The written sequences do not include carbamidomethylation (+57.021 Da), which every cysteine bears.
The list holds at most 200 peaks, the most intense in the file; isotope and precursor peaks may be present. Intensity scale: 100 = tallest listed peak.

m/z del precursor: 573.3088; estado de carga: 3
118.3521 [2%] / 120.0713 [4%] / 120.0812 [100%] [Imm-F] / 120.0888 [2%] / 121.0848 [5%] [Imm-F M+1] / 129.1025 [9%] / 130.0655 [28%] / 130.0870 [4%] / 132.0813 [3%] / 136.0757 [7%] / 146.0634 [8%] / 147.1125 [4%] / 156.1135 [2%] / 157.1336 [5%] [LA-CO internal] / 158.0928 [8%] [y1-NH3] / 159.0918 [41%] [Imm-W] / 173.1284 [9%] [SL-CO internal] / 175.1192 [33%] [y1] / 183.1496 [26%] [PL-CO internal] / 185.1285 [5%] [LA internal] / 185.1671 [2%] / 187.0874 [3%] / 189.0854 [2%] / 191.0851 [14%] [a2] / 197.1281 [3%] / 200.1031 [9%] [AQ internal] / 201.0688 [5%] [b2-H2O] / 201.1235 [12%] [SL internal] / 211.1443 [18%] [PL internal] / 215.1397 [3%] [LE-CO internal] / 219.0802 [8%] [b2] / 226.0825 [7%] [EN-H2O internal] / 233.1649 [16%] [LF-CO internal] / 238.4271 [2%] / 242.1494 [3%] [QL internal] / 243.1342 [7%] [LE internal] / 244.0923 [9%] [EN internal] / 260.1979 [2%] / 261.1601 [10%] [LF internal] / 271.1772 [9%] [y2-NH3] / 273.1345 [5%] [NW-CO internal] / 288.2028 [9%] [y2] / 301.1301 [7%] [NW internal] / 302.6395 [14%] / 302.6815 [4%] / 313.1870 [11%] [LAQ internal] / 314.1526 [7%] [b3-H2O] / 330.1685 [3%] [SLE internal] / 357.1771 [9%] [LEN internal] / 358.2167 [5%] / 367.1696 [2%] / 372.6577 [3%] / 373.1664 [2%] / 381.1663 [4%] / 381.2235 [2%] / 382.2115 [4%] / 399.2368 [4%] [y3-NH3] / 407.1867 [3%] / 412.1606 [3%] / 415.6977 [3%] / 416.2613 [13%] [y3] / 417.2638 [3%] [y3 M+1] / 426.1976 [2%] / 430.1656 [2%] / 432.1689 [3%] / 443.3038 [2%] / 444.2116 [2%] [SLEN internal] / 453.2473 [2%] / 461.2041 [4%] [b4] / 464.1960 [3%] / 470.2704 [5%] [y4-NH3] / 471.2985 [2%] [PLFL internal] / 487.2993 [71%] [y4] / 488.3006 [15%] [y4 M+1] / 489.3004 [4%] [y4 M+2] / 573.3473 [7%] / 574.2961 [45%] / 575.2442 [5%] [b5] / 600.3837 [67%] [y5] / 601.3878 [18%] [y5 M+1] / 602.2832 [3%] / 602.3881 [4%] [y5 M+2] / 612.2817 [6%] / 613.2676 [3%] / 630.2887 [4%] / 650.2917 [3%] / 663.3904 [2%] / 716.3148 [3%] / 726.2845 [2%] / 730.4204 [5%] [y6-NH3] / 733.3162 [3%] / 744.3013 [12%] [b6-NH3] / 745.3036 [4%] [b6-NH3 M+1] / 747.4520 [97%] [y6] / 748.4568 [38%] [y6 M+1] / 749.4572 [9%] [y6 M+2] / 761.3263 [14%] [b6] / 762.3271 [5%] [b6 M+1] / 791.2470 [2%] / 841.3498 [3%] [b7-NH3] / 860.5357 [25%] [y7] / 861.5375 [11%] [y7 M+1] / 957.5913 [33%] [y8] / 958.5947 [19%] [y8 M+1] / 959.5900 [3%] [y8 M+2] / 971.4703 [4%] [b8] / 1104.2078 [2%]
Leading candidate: MSLENWPLFLAQLR
Match probability: 99%
Share of listed intensity explained: 79%
Bonds covered: 11 of 13
Species: Echinococcus multilocularis
Neutral mass: 1716.905 Da
Order not fixed by the main ion series: M1-S2, L3-E4

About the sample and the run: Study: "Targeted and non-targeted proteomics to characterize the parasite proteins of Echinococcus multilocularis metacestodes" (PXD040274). Sample: Echinococcus multilocularis. Experimental condition: material: metacestode vesicle tissue; method: nanoLC C18, Q Exactive, data-dependent label-free. The peptides come from proteins digested with trypsin. Dissociation method: HCD.